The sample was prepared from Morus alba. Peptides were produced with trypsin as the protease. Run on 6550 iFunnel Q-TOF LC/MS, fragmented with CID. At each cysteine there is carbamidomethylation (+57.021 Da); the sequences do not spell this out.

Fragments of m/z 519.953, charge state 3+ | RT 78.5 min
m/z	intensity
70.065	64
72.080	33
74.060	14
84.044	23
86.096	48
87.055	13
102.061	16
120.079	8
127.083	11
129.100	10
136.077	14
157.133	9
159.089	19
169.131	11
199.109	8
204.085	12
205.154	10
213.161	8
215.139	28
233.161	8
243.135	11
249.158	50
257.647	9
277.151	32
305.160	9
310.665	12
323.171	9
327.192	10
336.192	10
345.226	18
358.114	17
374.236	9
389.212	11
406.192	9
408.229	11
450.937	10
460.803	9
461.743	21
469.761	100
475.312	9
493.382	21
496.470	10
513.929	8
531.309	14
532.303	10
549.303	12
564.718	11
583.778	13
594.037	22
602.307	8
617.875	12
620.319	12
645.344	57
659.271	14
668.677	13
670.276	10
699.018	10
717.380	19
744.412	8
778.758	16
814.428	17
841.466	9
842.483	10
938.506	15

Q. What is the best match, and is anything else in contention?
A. {"LYEITPPVNWGIR": "99%"}

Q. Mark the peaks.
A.
70.065: P immonium
72.080: V immonium
74.060: T immonium
84.044: E-H2O immonium
86.096: L/I immonium
87.055: N immonium
136.077: Y immonium
159.089: W immonium
199.109: internal TP
215.139: internal IT
243.135: internal EI
249.158: a2
257.647: y4-NH3²⁺
277.151: b2
323.171: y5²⁺
345.226: y3
406.192: b3
469.761: y8²⁺
531.309: y4
602.307: b5-H2O
620.319: b5
645.344: y5
717.380: b6
744.412: y6
814.428: b7
841.466: y7
938.506: y8

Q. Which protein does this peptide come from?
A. Band 7 domain-containing protein (L484_001583, W9QC73, Morus notabilis), residues 92 to 104.

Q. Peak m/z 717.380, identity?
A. The annotation at m/z 717.380 is b6, which stands for the first 6 residues (LYEITP), charge 1+.

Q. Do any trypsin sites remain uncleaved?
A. Zero.